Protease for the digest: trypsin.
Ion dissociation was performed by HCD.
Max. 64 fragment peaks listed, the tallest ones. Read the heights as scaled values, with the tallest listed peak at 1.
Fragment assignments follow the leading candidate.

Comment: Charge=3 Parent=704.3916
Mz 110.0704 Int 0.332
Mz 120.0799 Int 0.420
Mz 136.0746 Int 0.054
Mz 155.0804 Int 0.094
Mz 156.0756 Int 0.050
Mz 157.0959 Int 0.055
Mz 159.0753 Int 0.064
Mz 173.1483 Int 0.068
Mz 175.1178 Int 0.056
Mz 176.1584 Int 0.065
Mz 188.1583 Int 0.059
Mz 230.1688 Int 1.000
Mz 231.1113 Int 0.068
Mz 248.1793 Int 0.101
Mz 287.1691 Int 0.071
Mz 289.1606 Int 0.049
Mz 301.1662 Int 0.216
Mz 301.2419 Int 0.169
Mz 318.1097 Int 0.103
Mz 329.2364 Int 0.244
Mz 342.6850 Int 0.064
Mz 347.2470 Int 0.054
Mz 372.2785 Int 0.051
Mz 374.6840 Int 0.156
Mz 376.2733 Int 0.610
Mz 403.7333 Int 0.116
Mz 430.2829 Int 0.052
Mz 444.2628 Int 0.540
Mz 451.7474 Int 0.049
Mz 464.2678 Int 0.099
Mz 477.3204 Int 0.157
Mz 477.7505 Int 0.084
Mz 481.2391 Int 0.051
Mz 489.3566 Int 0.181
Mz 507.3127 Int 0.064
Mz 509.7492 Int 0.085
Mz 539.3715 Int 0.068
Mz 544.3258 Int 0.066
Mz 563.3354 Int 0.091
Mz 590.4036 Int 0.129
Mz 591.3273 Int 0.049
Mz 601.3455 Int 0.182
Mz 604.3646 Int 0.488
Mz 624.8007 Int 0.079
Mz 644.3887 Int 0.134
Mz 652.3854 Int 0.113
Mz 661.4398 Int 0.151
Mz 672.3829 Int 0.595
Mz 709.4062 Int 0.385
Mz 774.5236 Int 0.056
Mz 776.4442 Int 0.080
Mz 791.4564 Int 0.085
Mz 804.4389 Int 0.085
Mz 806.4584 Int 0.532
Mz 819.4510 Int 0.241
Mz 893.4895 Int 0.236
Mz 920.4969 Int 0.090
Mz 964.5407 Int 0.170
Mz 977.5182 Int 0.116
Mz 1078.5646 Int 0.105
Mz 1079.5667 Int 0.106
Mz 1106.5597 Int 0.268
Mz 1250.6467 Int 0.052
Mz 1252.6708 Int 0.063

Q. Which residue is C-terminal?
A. The residue is lysine (K).

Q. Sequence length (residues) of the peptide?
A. 15 residues long.

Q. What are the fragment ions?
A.
* 376.2733 = y1 +K(tmt)
* 477.3204 = y2 +T
* 590.4036 = y3 +L
* 661.4398 = y4 +A
* 774.5236 = y5 +L
* 464.2678 = b2 +(tmt)-YA
* 301.1662 = b3 2+ +H
* 374.6840 = b4 2+ +M(ox)
* 481.2391 = b6 2+ +VN
* 509.7492 = b7 2+ +G
* 624.8007 = b9-H2O 2+
* 110.0704 = immonium H
* 120.0799 = immonium F
* 136.0746 = immonium Y
* 230.1688 = cleaved tag

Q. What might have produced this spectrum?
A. (tmt)-YAHM(ox)VNGFTALALTK(tmt), 0.99
Further peaks fit a co-eluting peptide: (tmt)-VDFNVPMK(tmt), 2+, precursor 704.40. Ions: b2 444.2628, y2 507.3127, b3 591.3273, y3 604.3646, b5 804.4389, y6 964.5407, y7 1079.5667